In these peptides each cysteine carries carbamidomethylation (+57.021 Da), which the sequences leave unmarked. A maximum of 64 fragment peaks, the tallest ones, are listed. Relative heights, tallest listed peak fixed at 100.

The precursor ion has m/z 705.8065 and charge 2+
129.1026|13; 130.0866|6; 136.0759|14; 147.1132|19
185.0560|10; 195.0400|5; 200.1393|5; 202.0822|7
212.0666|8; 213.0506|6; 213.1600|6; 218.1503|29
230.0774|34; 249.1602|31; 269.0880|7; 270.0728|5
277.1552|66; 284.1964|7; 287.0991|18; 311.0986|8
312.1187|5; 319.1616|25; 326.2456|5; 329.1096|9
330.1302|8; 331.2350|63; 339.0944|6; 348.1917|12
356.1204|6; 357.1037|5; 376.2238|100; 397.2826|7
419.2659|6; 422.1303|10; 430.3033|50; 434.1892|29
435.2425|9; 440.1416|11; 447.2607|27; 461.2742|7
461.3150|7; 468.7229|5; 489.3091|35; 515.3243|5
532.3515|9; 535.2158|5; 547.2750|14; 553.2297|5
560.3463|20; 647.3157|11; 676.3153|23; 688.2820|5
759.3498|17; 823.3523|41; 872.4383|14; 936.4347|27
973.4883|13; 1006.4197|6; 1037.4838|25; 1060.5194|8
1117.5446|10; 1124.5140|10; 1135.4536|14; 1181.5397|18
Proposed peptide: DNGSTLM(ox)EIDGDK
ID confidence: 0.99
Mods: oxidation on M7 | Molecular formula: C55H91N15O26S | Mass error: +0.3 ppm | Explained intensity: 39% | Backbone bonds with an ion: 10 of 12 | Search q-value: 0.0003 | Protein match: Actin like 6A (ACTL6A, A0A8V0YYJ9) | Position in protein: 46-58 | Taxon: Gallus gallus | Precursor neutral mass: 1409.598 Da | Order not fixed by the main ion series: D1-N2, G11-D12
Fragment annotation:
* 147.1132 = y_1
* 319.1616 = y_3
* 434.1892 = y_4
* 547.2750 = y_5
* 676.3153 = y_6
* 823.3523 = y_7
* 936.4347 = y_8
* 468.7229 = y_8(2+)
* 1037.4838 = y_9
* 1124.5140 = y_10
* 1181.5397 = y_11
* 230.0774 = b_2
* 287.0991 = b_3
* 129.1026 = y_1-18
* 130.0866 = y_1-17
* 759.3498 = y_7-64
* 872.4383 = y_8-64
* 973.4883 = y_9-64
* 1060.5194 = y_10-64
* 1117.5446 = y_11-64
* 212.0666 = b_2-18
* 213.0506 = b_2-17
* 269.0880 = b_3-18
* 270.0728 = b_3-17
* 356.1204 = b_4-18
* 357.1037 = b_4-17
* 202.0822 = a_2

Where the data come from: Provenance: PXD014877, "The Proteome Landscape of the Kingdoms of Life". Experimental condition: organism: Gallus gallus; fraction: high-pH fraction 7. Peptides were generated by digestion with trypsin. Mass spectrometer: Q Exactive. Fragmentation method: HCD.